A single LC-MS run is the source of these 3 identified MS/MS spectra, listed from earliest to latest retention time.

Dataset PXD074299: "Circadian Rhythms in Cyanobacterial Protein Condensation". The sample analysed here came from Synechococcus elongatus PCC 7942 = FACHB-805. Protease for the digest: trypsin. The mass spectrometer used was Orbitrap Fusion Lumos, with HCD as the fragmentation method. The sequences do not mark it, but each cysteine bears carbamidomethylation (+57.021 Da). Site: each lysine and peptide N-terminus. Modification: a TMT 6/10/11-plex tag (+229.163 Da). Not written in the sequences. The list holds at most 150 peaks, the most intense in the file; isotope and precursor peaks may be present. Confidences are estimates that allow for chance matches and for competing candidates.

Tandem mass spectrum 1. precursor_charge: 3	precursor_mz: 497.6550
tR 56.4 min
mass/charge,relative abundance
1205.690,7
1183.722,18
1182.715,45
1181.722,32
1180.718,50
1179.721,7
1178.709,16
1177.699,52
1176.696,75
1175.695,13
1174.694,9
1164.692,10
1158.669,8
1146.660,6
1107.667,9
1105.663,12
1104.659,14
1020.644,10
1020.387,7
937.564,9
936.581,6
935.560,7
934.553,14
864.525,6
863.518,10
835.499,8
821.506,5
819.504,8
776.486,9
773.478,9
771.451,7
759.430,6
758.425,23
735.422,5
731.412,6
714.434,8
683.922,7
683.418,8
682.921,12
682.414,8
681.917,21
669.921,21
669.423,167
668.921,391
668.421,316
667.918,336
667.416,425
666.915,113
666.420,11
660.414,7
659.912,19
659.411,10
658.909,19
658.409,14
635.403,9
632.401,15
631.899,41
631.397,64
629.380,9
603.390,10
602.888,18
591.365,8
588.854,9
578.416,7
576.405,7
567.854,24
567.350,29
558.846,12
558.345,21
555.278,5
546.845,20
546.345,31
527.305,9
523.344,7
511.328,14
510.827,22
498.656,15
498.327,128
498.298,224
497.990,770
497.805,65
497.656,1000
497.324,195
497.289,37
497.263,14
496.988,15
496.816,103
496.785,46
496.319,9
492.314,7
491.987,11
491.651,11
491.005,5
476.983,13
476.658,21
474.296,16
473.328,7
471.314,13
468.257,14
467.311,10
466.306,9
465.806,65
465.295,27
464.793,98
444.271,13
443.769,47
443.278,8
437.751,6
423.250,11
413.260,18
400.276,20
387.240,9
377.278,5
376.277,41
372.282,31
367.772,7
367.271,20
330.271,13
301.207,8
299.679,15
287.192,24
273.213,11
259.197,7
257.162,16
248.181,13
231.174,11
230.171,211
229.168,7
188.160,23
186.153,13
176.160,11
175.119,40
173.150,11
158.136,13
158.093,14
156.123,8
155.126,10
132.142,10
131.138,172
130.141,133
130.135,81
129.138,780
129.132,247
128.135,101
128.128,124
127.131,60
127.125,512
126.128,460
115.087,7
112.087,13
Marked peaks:
- y1, 376.277
- y2 2+, 367.271
- y4 2+, 467.311
- y5, 1020.644
- y5 2+, 510.827
- y6 2+, 546.345
- y7 2+, 602.888
- b1, 287.192
- b2, 400.276
- b3, 471.314
- b4, 558.345
- b5, 629.380
- b6, 758.425
- a1, 259.197
- a2, 372.282
- parent-H2O 3+, 491.651
- parent 3+, 497.656
- cleaved tag, 230.171
- tag reporter, 126.128
- tag reporter, 127.125
- tag reporter, 127.131
- tag reporter, 128.128
- tag reporter, 128.135
- tag reporter, 129.132
- tag reporter, 129.138
- tag reporter, 130.135
- tag reporter, 130.141
- tag reporter, 131.138
- tag reporter 13C, 132.142
- cleaved tag 13C, 231.174
- y2 2+ 13C, 367.772
- y1 13C, 377.278
- parent-H2O 3+ 13C, 491.987
- parent-H2O 3+ 13C2, 492.314
- parent 3+ 13C, 497.990
- parent 3+ 13C2, 498.327
- parent 3+ 13C3, 498.656
- y5 2+ 13C, 511.328
- y6 2+ 13C, 546.845
- y7 2+ 13C, 603.390
- b6 13C, 759.430
Peptide candidates:
1. GIASAEKK (confidence 0.90)
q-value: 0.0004
Protein: Elongation factor Ts (tsf, Q31K58)

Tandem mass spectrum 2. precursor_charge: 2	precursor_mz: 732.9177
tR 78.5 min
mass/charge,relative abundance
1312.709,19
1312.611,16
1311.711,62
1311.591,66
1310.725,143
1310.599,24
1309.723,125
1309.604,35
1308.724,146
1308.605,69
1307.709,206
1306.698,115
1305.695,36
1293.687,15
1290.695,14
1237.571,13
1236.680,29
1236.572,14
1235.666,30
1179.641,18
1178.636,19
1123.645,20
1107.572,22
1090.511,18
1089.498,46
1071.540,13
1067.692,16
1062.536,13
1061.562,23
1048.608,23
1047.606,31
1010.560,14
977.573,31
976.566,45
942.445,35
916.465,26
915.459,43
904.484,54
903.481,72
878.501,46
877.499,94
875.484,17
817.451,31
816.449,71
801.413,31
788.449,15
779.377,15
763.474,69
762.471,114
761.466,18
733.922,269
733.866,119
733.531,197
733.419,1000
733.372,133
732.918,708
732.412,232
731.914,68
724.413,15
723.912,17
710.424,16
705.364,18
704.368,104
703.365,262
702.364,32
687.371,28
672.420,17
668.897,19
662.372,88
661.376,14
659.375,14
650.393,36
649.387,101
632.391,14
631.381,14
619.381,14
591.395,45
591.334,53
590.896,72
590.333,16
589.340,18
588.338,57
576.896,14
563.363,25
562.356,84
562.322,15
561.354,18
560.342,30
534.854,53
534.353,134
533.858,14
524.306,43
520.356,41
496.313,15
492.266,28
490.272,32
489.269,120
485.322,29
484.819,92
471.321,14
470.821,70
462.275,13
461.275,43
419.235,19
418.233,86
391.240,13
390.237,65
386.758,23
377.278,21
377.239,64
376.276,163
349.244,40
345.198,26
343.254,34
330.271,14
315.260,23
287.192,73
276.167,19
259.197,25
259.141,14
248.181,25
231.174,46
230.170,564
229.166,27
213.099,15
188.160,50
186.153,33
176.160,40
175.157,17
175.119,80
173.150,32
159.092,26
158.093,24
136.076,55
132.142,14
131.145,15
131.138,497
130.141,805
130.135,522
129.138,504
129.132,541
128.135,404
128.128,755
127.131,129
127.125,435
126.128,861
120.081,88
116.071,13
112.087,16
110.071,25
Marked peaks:
- y1, 376.276
- y2, 562.356
- y3, 649.387
- y4, 762.471
- y5, 877.499
- y6, 976.566
- y7, 1047.606
- y7 2+, 524.306
- y8, 1178.636
- b1, 287.192
- b2, 418.233
- b3, 489.269
- b4, 588.338
- b5, 703.365
- b6, 816.449
- b7, 903.481
- y3-H2O, 631.381
- b8-H2O, 1071.540
- a1, 259.197
- a2, 390.237
- a3, 461.275
- a4, 560.342
- a6, 788.449
- a7, 875.484
- parent-H2O 2+, 723.912
- parent 2+, 732.918
- immonium W, 159.092
- cleaved tag, 230.170
- tag reporter, 126.128
- tag reporter, 127.125
- tag reporter, 127.131
- tag reporter, 128.128
- tag reporter, 128.135
- tag reporter, 129.132
- tag reporter, 129.138
- tag reporter, 130.135
- tag reporter, 130.141
- tag reporter, 131.138
- tag reporter, 131.145
- tag reporter 13C, 132.142
- cleaved tag 13C, 231.174
- y1 13C, 377.278
- a2 13C, 391.240
- b2 13C, 419.235
- a3 13C, 462.275
- b3 13C, 490.272
- a4 13C, 561.354
- y2 13C, 563.363
- b4 13C, 589.340
- y3 13C, 650.393
- b5 13C, 704.368
- b5 13C2, 705.364
- parent-H2O 2+ 13C, 724.413
- parent 2+ 13C, 733.419
- parent 2+ 13C2, 733.922
- y4 13C, 763.474
- b6 13C, 817.451
- y5 13C, 878.501
- b7 13C, 904.484
- y6 13C, 977.573
- y7 13C, 1048.608
- y8 13C, 1179.641
Peptide candidates:
1. GMAVDLSWK (confidence 0.99)
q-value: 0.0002
Apparently also in the isolation window: FFYNNFQTR, charge 2, m/z 733.37; its peaks: y1 175.119, y2 276.167, b3 687.371, y6 779.377, b4 801.413, b5 915.459, y7 942.445, b6 1062.536, y8 1089.498

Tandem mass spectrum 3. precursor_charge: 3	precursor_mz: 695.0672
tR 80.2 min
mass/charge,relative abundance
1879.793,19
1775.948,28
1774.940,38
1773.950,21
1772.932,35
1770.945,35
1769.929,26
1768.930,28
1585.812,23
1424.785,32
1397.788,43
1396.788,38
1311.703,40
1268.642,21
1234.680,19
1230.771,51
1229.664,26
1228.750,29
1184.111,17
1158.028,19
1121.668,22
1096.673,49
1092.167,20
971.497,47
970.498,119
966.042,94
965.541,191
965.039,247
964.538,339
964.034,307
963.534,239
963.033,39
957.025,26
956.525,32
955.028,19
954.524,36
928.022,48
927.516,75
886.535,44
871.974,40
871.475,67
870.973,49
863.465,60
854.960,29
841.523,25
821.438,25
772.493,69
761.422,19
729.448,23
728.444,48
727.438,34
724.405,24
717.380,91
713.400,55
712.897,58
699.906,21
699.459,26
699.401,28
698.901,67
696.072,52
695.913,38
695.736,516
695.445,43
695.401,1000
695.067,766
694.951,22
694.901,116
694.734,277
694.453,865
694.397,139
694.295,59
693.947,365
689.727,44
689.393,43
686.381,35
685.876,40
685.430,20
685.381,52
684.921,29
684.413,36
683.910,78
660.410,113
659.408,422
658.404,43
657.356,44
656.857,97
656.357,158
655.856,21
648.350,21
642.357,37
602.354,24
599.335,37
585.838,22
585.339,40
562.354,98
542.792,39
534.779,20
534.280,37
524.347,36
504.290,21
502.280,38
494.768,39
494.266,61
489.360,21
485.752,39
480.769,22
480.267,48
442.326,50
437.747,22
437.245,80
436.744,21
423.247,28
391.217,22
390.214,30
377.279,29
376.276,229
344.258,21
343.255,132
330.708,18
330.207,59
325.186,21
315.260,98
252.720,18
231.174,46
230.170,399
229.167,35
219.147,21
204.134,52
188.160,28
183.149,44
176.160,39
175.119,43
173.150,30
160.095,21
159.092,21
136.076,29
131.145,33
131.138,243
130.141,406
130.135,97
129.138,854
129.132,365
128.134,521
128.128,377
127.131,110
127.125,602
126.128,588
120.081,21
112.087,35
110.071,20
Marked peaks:
- y1, 376.276
- y2, 562.354
- y3, 659.408
- y3 2+, 330.207
- y4, 772.493
- y5, 886.535
- y7, 1096.673
- y9 2+, 683.910
- y11 2+, 821.438
- y12 2+, 870.973
- b1, 343.255
- b2, 442.326
- b3, 602.354
- b4, 717.380
- b5 2+, 437.245
- b6 2+, 494.266
- b7 2+, 542.792
- b8 2+, 599.335
- b9, 1311.703
- b9 2+, 656.357
- b10, 1424.785
- b10 2+, 712.897
- b11 2+, 761.422
- b6-NH3, 970.498
- b6-NH3 2+, 485.752
- b7-NH3 2+, 534.280
- a1, 315.260
- a10, 1396.788
- parent-NH3 3+, 689.393
- parent 3+, 695.067
- NPL internal, 325.186
- immonium R-NH3, 112.087
- immonium W, 159.092
- cleaved tag, 230.170
- tag reporter, 126.128
- tag reporter, 127.125
- tag reporter, 127.131
- tag reporter, 128.128
- tag reporter, 128.134
- tag reporter, 129.132
- tag reporter, 129.138
- tag reporter, 130.135
- tag reporter, 130.141
- tag reporter, 131.138
- tag reporter, 131.145
- cleaved tag 13C, 231.174
- y3 2+ 13C, 330.708
- b1 13C, 344.258
- y1 13C, 377.279
- b5 2+ 13C, 437.747
- b6 2+ 13C, 494.768
- b7-NH3 2+ 13C, 534.779
- b9 2+ 13C, 656.857
- b9 2+ 13C2, 657.356
- y3 13C, 660.410
- y9 2+ 13C, 684.413
- y9 2+ 13C2, 684.921
- y9 2+ 13C3, 685.430
- parent-NH3 3+ 13C, 689.727
- parent 3+ 13C, 695.401
- parent 3+ 13C2, 695.736
- parent 3+ 13C3, 696.072
- b10 2+ 13C, 713.400
- y12 2+ 13C, 871.475
- y12 2+ 13C2, 871.974
- b6-NH3 13C, 971.497
- a10 13C, 1397.788
Peptide candidates:
1. IVCDRNPLNLPWK (confidence 0.99)
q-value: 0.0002